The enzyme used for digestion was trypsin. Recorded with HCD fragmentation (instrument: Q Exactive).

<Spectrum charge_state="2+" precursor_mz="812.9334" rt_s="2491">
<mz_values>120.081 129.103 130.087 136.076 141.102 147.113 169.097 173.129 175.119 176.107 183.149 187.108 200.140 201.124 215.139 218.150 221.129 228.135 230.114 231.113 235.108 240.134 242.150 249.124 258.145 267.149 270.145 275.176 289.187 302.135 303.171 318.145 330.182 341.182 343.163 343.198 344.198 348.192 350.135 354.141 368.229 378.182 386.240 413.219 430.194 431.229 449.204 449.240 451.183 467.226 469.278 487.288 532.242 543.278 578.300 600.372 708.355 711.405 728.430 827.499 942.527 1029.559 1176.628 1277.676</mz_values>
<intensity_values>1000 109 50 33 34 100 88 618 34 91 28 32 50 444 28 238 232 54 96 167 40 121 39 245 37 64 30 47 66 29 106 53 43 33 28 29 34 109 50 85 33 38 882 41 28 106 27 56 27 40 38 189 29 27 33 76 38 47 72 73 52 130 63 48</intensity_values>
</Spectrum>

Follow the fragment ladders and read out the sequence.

Precursor: m/z 812.9334; charge: 2+; neutral mass: 1623.852 Da.

Beginning at water plus a proton (19.018), read the y ions from the C-terminus:
y1 147.113: +128.095 = K
y2 218.150: +71.037 = A
y3 289.187: +71.037 = A
y4 386.240: +97.053 = P
y5 487.288: +101.048 = T
y6 600.372: +113.084 = L/I
y7 728.430: +128.058 = Q
y8 827.499: +99.069 = V
y9 942.527: +115.028 = D
y10 1029.559: +87.032 = S
y11 1176.628: +147.069 = F
y12 1277.676: +101.048 = T
The last y ion falls 347.18 short of MH+, which corresponds to a gap of unknown composition

b series | from N-terminus | start H+ (1.007):
b2 201.124: +200.117 = a gap that could be L/I + S, or T + V
b3 348.192: +147.068 = F
b4 449.240: +101.048 = T

Result: (200.117 Da)FTFSDVQLTPAAK, incomplete where a mass is shown. Leu and Ile weigh the same, so both are written L.

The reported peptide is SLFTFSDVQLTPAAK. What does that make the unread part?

The gap of 200.117 is SL, calculated 200.116.
Calculated mass 1623.851 Da; observed 1623.852 Da.

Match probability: 0.99
Ions assigned: imm(F) 120.081 | y1-18 129.103 | y1-17 130.087 | int. PA-28 141.102 | y1 147.113 | int. PA 169.097 | a2 173.129 | y2-18 200.140 | b2 201.124 | int. LT 215.139 | y2 218.150 | int. FT-28 221.129 | int. VQ 228.135 | int. FT-18 231.113 | int. FS 235.108 | int. PAA 240.134 | int. QL 242.150 | int. FT 249.124 | int. TPA 270.145 | y3 289.187 | int. SDV 302.135 | b3-18 330.182 | int. TPAA 341.182 | int. DVQ 343.163 | int. QLT 343.198 | b3 348.192 | int. FSD 350.135 | y4-18 368.229 | y4 386.240 | int. SDVQ 430.194 | b4-18 431.229 | int. FSDV 449.204 | b4 449.240 | int. TFSD 451.183 | y5-18 469.278 | y5 487.288 | b5-18 578.300 | y6 600.372 | y7-17 711.405 | y7 728.430 | y8 827.499 | y9 942.527 | y10 1029.559 | y11 1176.628 | y12 1277.676